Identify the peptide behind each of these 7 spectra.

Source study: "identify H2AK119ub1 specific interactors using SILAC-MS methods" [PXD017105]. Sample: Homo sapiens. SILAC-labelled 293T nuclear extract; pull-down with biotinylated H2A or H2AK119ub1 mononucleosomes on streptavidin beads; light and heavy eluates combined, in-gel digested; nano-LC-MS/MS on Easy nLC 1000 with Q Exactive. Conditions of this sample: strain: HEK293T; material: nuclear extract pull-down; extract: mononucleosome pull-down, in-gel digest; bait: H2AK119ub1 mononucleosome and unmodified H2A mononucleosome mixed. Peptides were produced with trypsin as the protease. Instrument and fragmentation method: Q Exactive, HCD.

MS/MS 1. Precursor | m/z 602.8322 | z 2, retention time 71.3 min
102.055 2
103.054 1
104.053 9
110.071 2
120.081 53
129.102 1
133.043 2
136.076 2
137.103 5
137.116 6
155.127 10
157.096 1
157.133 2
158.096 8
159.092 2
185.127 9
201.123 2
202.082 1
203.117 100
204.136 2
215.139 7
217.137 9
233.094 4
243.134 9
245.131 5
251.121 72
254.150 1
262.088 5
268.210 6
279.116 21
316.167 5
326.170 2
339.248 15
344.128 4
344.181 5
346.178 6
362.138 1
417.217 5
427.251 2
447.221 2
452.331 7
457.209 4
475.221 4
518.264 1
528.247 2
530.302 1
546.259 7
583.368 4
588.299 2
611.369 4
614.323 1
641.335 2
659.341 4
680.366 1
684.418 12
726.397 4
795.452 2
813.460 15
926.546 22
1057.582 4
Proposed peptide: FMLETMLALK[Label:13C(6)15N(2)], secure
Modifications: a heavy SILAC label on K10 | Bond coverage: 9 of 9 | Measured neutral mass: 1203.650 Da
Ions assigned:
102.055 2 [immonium E]
103.054 1 [unknown]
104.053 9 [immonium M]
110.071 2 [unknown]
120.081 53 [immonium F]
129.102 1 [unknown]
133.043 2 [unknown]
136.076 2 [unknown]
137.103 5 [unknown]
137.116 6 [y1-H2O]
155.127 10 [y1]
157.096 1 [unknown]
157.133 2 [LA-CO internal]
158.096 8 [unknown]
159.092 2 [unknown]
185.127 9 [LA internal]
201.123 2 [unknown]
202.082 1 [unknown]
203.117 100 [unknown]
204.136 2 [unknown]
215.139 7 [LE-CO internal]
217.137 9 [ML-CO internal]
233.094 4 [TM internal]
243.134 9 [LE internal]
245.131 5 [ML internal]
251.121 72 [a2]
254.150 1 [unknown]
262.088 5 [unknown]
268.210 6 [y2]
279.116 21 [b2]
316.167 5 [MLA internal]
326.170 2 [LET-H2O internal]
339.248 15 [y3]
344.128 4 [ETM-H2O internal]
344.181 5 [LET internal]
346.178 6 [TML internal]
362.138 1 [ETM internal]
417.217 5 [TMLA internal]
427.251 2 [unknown]
447.221 2 [unknown]
452.331 7 [y4]
457.209 4 [unknown]
475.221 4 [MLET internal]
518.264 1 [unknown]
528.247 2 [unknown]
530.302 1 [unknown]
546.259 7 [unknown]
583.368 4 [y5]
588.299 2 [unknown]
611.369 4 [unknown]
614.323 1 [unknown]
641.335 2 [unknown]
659.341 4 [unknown]
680.366 1 [unknown]
684.418 12 [y6]
726.397 4 [unknown]
795.452 2 [y7-H2O]
813.460 15 [y7]
926.546 22 [y8]
1057.582 4 [y9]

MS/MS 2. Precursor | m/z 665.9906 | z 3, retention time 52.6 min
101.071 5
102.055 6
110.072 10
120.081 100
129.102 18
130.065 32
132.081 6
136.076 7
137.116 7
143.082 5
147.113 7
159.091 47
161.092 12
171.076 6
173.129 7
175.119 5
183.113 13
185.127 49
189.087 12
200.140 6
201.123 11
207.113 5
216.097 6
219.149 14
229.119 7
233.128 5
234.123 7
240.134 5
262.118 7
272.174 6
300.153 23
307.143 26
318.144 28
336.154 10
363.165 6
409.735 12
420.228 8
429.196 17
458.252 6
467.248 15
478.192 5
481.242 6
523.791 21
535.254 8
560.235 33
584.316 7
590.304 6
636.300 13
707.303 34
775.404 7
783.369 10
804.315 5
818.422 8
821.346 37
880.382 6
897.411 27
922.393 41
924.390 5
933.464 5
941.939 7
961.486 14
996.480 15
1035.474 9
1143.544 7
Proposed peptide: IDDR[Label:13C(6)15N(4)]K[Label:13C(6)15N(2)]EWLTNFMEDR[Label:13C(6)15N(4)], secure
Modifications: a heavy SILAC label on R4, a heavy SILAC label on K5 and a heavy SILAC label on R15 | Bond coverage: 11 of 14 | Measured neutral mass: 1994.950 Da
Ions assigned:
101.071 5 [unknown]
102.055 6 [immonium E]
110.072 10 [unknown]
120.081 100 [immonium F]
129.102 18 [unknown]
130.065 32 [unknown]
132.081 6 [unknown]
136.076 7 [unknown]
137.116 7 [unknown]
143.082 5 [unknown]
147.113 7 [unknown]
159.091 47 [immonium W]
161.092 12 [unknown]
171.076 6 [unknown]
173.129 7 [unknown]
175.119 5 [unknown]
183.113 13 [unknown]
185.127 49 [y1]
189.087 12 [unknown]
200.140 6 [unknown]
201.123 11 [a2]
207.113 5 [unknown]
216.097 6 [TN internal]
219.149 14 [unknown]
229.119 7 [b2]
233.128 5 [unknown]
234.123 7 [NF-CO internal]
240.134 5 [unknown]
262.118 7 [NF internal]
272.174 6 [unknown]
300.153 23 [y2]
307.143 26 [unknown]
318.144 28 [unknown]
336.154 10 [unknown]
363.165 6 [TNF internal]
409.735 12 [unknown]
420.228 8 [unknown]
429.196 17 [y3]
458.252 6 [unknown]
467.248 15 [unknown]
478.192 5 [unknown]
481.242 6 [b7^2]
523.791 21 [unknown]
535.254 8 [unknown]
560.235 33 [y4]
584.316 7 [unknown]
590.304 6 [unknown]
636.300 13 [unknown]
707.303 34 [y5]
775.404 7 [b6]
783.369 10 [unknown]
804.315 5 [y6-NH3]
818.422 8 [unknown]
821.346 37 [y6]
880.382 6 [unknown]
897.411 27 [b14-H2O^2]
922.393 41 [y7]
924.390 5 [unknown]
933.464 5 [unknown]
941.939 7 [y14^2]
961.486 14 [b7]
996.480 15 [unknown]
1035.474 9 [y8]
1143.544 7 [unknown]

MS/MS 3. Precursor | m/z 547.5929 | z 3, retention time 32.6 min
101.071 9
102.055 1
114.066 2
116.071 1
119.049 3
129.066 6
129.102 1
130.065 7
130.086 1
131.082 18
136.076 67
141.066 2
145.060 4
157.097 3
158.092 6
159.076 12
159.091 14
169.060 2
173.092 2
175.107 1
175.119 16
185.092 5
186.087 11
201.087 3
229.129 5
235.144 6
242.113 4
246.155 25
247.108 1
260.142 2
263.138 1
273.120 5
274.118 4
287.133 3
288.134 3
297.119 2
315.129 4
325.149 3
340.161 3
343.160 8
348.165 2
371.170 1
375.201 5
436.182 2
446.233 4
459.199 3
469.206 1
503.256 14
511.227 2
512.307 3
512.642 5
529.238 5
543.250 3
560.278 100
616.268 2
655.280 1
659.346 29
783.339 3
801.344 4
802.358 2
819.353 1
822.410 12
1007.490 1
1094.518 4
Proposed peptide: SATTWSGQYVGGAEAR, secure
Modifications: none | Bond coverage: 11 of 15 | Measured neutral mass: 1639.757 Da | Cleavage: one end was not made by the enzyme
Ions assigned:
101.071 9 [immonium Q]
102.055 1 [immonium E]
114.066 2 [unknown]
116.071 1 [unknown]
119.049 3 [unknown]
129.066 6 [GA internal]
129.102 1 [VG-CO internal]
130.065 7 [unknown]
130.086 1 [unknown]
131.082 18 [a2]
136.076 67 [immonium Y]
141.066 2 [b2-H2O]
145.060 4 [SG internal]
157.097 3 [VG internal]
158.092 6 [y1-NH3]
159.076 12 [b2]
159.091 14 [immonium W]
169.060 2 [unknown]
173.092 2 [AT internal]
175.107 1 [unknown]
175.119 16 [y1]
185.092 5 [unknown]
186.087 11 [GQ internal]
201.087 3 [AE internal]
229.129 5 [y2-NH3]
235.144 6 [YV-CO internal]
242.113 4 [b3-H2O]
246.155 25 [y2]
247.108 1 [unknown]
260.142 2 [unknown]
263.138 1 [YV internal]
273.120 5 [SGQ internal]
274.118 4 [WS internal]
287.133 3 [unknown]
288.134 3 [TW internal]
297.119 2 [unknown]
315.129 4 [GGAE internal]
325.149 3 [unknown]
340.161 3 [unknown]
343.160 8 [b4-H2O]
348.165 2 [unknown]
371.170 1 [unknown]
375.201 5 [y3]
436.182 2 [SGQY internal]
446.233 4 [y4]
459.199 3 [WSGQ internal]
469.206 1 [unknown]
503.256 14 [y5]
511.227 2 [unknown]
512.307 3 [unknown]
512.642 5 [unknown]
529.238 5 [b5-H2O]
543.250 3 [y6-NH3]
560.278 100 [y6]
616.268 2 [b6-H2O]
655.280 1 [unknown]
659.346 29 [y7]
783.339 3 [unknown]
801.344 4 [b8-H2O]
802.358 2 [unknown]
819.353 1 [unknown]
822.410 12 [y8]
1007.490 1 [y10]
1094.518 4 [y11]

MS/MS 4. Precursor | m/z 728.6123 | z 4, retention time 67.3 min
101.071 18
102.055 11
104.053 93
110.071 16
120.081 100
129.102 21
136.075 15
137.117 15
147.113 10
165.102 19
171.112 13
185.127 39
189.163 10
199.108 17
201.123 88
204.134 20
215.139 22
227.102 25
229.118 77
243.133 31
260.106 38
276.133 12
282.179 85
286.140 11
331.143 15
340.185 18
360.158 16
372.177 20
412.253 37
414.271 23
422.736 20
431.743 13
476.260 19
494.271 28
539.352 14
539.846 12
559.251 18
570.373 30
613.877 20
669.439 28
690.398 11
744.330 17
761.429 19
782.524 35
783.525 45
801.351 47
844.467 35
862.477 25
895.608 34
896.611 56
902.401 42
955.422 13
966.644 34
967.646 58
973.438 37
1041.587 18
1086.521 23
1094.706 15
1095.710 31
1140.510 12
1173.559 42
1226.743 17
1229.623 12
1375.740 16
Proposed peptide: AIHTAPVATMAFDPTSTLLATGGC[Carbamidomethyl]DGAVR[Label:13C(6)15N(4)], probable
Modifications: carbamidomethylation on C24 and a heavy SILAC label on R29 | Bond coverage: 11 of 28 | Measured neutral mass: 2910.420 Da
Ions assigned:
101.071 18 [unknown]
102.055 11 [unknown]
104.053 93 [immonium M]
110.071 16 [immonium H]
120.081 100 [immonium F]
129.102 21 [unknown]
136.075 15 [unknown]
137.117 15 [unknown]
147.113 10 [unknown]
165.102 19 [unknown]
171.112 13 [unknown]
185.127 39 [b2]
189.163 10 [unknown]
199.108 17 [unknown]
201.123 88 [unknown]
204.134 20 [unknown]
215.139 22 [unknown]
227.102 25 [unknown]
229.118 77 [unknown]
243.133 31 [unknown]
260.106 38 [unknown]
276.133 12 [unknown]
282.179 85 [unknown]
286.140 11 [PTS internal]
331.143 15 [unknown]
340.185 18 [unknown]
360.158 16 [FDP internal]
372.177 20 [unknown]
412.253 37 [y4]
414.271 23 [unknown]
422.736 20 [b9-H2O^2]
431.743 13 [b9^2]
476.260 19 [b5-H2O]
494.271 28 [b5]
539.352 14 [unknown]
539.846 12 [unknown]
559.251 18 [unknown]
570.373 30 [unknown]
613.877 20 [unknown]
669.439 28 [unknown]
690.398 11 [b7]
744.330 17 [y7]
761.429 19 [b8]
782.524 35 [unknown]
783.525 45 [unknown]
801.351 47 [y8]
844.467 35 [b9-H2O]
862.477 25 [b9]
895.608 34 [unknown]
896.611 56 [unknown]
902.401 42 [y9]
955.422 13 [y10-H2O]
966.644 34 [unknown]
967.646 58 [unknown]
973.438 37 [y10]
1041.587 18 [unknown]
1086.521 23 [y11]
1094.706 15 [unknown]
1095.710 31 [unknown]
1140.510 12 [unknown]
1173.559 42 [unknown]
1226.743 17 [unknown]
1229.623 12 [unknown]
1375.740 16 [unknown]

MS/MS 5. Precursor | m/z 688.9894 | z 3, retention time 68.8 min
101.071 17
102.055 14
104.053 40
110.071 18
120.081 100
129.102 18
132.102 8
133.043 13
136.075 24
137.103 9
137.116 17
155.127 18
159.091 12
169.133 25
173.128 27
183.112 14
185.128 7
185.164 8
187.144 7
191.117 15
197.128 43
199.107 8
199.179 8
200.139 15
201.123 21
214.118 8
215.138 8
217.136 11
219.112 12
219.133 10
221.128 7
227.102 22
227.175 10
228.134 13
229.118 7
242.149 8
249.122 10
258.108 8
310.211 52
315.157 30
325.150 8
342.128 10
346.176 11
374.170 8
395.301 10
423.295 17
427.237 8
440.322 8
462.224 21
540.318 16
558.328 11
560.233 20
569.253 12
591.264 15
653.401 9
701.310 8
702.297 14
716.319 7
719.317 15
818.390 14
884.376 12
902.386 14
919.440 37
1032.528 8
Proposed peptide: QVDPEFADMITVQEFC[Carbamidomethyl]K[Label:13C(6)15N(2)], secure
Modifications: carbamidomethylation on C16 and a heavy SILAC label on K17 | Bond coverage: 12 of 16 | Measured neutral mass: 2063.946 Da
Ions assigned:
101.071 17 [a1]
102.055 14 [immonium E]
104.053 40 [immonium M]
110.071 18 [unknown]
120.081 100 [immonium F]
129.102 18 [unknown]
132.102 8 [unknown]
133.043 13 [immonium C(cam)]
136.075 24 [unknown]
137.103 9 [unknown]
137.116 17 [y1-H2O]
155.127 18 [y1]
159.091 12 [unknown]
169.133 25 [unknown]
173.128 27 [TV-CO internal]
183.112 14 [TV-H2O internal]
185.128 7 [unknown]
185.164 8 [unknown]
187.144 7 [IT-CO internal]
191.117 15 [FA-CO internal]
197.128 43 [IT-H2O internal]
199.107 8 [PE-CO internal]
199.179 8 [unknown]
200.139 15 [a2]
201.123 21 [TV internal]
214.118 8 [unknown]
215.138 8 [IT internal]
217.136 11 [unknown]
219.112 12 [FA internal]
219.133 10 [unknown]
221.128 7 [unknown]
227.102 22 [PE internal]
227.175 10 [unknown]
228.134 13 [b2]
229.118 7 [unknown]
242.149 8 [unknown]
249.122 10 [unknown]
258.108 8 [QE internal]
310.211 52 [unknown]
315.157 30 [y2]
325.150 8 [b3-H2O]
342.128 10 [DPE internal]
346.176 11 [MIT internal]
374.170 8 [PEF internal]
395.301 10 [unknown]
423.295 17 [unknown]
427.237 8 [unknown]
440.322 8 [unknown]
462.224 21 [y3]
540.318 16 [unknown]
558.328 11 [unknown]
560.233 20 [PEFAD internal]
569.253 12 [b5]
591.264 15 [y4]
653.401 9 [unknown]
701.310 8 [y5-H2O]
702.297 14 [y5-NH3]
716.319 7 [b6]
719.317 15 [y5]
818.390 14 [y6]
884.376 12 [b8-H2O]
902.386 14 [b8]
919.440 37 [y7]
1032.528 8 [y8]

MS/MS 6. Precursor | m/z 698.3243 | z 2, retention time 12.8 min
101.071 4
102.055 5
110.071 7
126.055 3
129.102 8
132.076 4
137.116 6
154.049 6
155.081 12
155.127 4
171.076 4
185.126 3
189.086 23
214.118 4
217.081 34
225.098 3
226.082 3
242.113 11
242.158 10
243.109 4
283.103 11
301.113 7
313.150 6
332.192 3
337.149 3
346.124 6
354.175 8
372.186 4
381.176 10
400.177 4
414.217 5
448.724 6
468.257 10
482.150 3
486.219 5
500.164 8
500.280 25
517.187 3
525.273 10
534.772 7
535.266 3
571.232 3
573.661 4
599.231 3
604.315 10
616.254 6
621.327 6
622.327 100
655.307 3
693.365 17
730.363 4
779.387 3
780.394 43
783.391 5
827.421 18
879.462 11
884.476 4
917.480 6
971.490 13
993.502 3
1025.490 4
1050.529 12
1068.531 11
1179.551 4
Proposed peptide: SEEGNVSAPGPESK[Label:13C(6)15N(2)], secure
Modifications: a heavy SILAC label on K14 | Bond coverage: 11 of 13 | Measured neutral mass: 1394.634 Da
Ions assigned:
101.071 4 [unknown]
102.055 5 [immonium E]
110.071 7 [unknown]
126.055 3 [unknown]
129.102 8 [unknown]
132.076 4 [unknown]
137.116 6 [y1-H2O]
154.049 6 [unknown]
155.081 12 [PG internal]
155.127 4 [y1]
171.076 4 [unknown]
185.126 3 [unknown]
189.086 23 [a2]
214.118 4 [NV internal]
217.081 34 [b2]
225.098 3 [unknown]
226.082 3 [unknown]
242.113 11 [unknown]
242.158 10 [y2]
243.109 4 [unknown]
283.103 11 [EGN-H2O internal]
301.113 7 [EGN internal]
313.150 6 [SAPG internal]
332.192 3 [unknown]
337.149 3 [unknown]
346.124 6 [b3]
354.175 8 [y3-NH3]
372.186 4 [NVSA internal]
381.176 10 [PGPE internal]
400.177 4 [unknown]
414.217 5 [unknown]
448.724 6 [unknown]
468.257 10 [y4]
482.150 3 [unknown]
486.219 5 [unknown]
500.164 8 [b5-NH3]
500.280 25 [unknown]
517.187 3 [b5]
525.273 10 [y5]
534.772 7 [unknown]
535.266 3 [unknown]
571.232 3 [unknown]
573.661 4 [unknown]
599.231 3 [b6-NH3]
604.315 10 [y6-H2O]
616.254 6 [b6]
621.327 6 [unknown]
622.327 100 [y6]
655.307 3 [unknown]
693.365 17 [y7]
730.363 4 [unknown]
779.387 3 [unknown]
780.394 43 [y8]
783.391 5 [unknown]
827.421 18 [unknown]
879.462 11 [y9]
884.476 4 [unknown]
917.480 6 [unknown]
971.490 13 [unknown]
993.502 3 [y10]
1025.490 4 [unknown]
1050.529 12 [y11]
1068.531 11 [unknown]
1179.551 4 [unknown]

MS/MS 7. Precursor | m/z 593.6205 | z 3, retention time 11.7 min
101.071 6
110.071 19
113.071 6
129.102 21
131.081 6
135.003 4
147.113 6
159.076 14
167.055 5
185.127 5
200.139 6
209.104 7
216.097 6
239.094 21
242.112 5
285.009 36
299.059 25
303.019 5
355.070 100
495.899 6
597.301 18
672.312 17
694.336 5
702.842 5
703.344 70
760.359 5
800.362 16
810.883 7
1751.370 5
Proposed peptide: ASTNPDR[Label:13C(6)15N(4)]VQGAGGQNMR[Label:13C(6)15N(4)], probable
Modifications: a heavy SILAC label on R7 and a heavy SILAC label on R17 | Bond coverage: 7 of 16 | Measured neutral mass: 1777.840 Da
Ions assigned:
101.071 6 [immonium Q]
110.071 19 [unknown]
113.071 6 [unknown]
129.102 21 [unknown]
131.081 6 [a2]
135.003 4 [unknown]
147.113 6 [unknown]
159.076 14 [b2]
167.055 5 [unknown]
185.127 5 [y1]
200.139 6 [unknown]
209.104 7 [unknown]
216.097 6 [unknown]
239.094 21 [unknown]
242.112 5 [b3-H2O]
285.009 36 [unknown]
299.059 25 [unknown]
303.019 5 [unknown]
355.070 100 [unknown]
495.899 6 [unknown]
597.301 18 [y11^2]
672.312 17 [y6]
694.336 5 [y13-H2O^2]
702.842 5 [unknown]
703.344 70 [y13^2]
760.359 5 [y14^2]
800.362 16 [y8]
810.883 7 [y15^2]
1751.370 5 [unknown]